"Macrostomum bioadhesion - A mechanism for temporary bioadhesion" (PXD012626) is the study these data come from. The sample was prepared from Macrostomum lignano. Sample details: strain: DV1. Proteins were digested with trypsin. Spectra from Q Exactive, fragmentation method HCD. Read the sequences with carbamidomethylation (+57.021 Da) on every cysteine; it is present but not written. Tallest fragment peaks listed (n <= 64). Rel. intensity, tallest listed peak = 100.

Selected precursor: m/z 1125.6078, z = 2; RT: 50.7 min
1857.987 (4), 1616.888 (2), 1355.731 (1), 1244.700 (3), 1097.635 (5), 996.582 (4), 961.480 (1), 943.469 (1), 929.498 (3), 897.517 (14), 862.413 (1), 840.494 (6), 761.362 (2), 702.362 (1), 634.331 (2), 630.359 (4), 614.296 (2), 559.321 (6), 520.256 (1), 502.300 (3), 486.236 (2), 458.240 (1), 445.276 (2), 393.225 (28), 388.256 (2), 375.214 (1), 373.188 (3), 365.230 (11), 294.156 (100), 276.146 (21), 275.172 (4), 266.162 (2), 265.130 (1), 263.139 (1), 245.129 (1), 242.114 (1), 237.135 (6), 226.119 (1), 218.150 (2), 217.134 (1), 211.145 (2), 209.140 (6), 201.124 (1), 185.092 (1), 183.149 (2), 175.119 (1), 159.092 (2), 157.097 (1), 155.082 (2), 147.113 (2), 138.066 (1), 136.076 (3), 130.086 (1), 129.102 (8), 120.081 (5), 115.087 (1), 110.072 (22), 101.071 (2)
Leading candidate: GVHVPGSPFQFTVGPLAGGGLGAK
Confidence in the match: 0.99
PTMs: none; Calculated mass: 2249.1957 Da; Share of listed intensity explained: 94%; Bonds covered: 17 of 23; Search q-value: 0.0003; Observed mass: 2249.201 Da; Order taken from the database: G1-V2, P5-S7, P8-Q10, P15-L16
Marked peaks:
mz,ion
294.16,b3
393.23,b4
110.07,H immonium
276.15,b3-H2O
897.52,y11
365.23,a4
129.10,a2
237.14,int. VH
559.32,y7
209.14,int. VH-CO
840.49,y10
120.08,F immonium
1097.64,y13
630.36,y8
1857.99,y20
275.17,y3
996.58,y12
929.50,y20²⁺
373.19,int. PFQ
502.30,y6
1244.70,y14
445.28,y5
1616.89,y17
614.30,int. PGSPFQ
147.11,y1
266.16,a3
218.15,y2
155.08,int. PG
183.15,int. PL-CO
634.33,b7
211.15,int. PL
486.24,int. PGSPF
101.07,Q immonium
388.26,y4
130.09,y1-NH3
242.11,int. PGS
245.13,int. PF
157.10,b2
520.26,int. PFQF
375.21,b4-H2O
201.12,y2-NH3
217.13,int. PF-CO
1355.73,y15-NH3
185.09,int. SP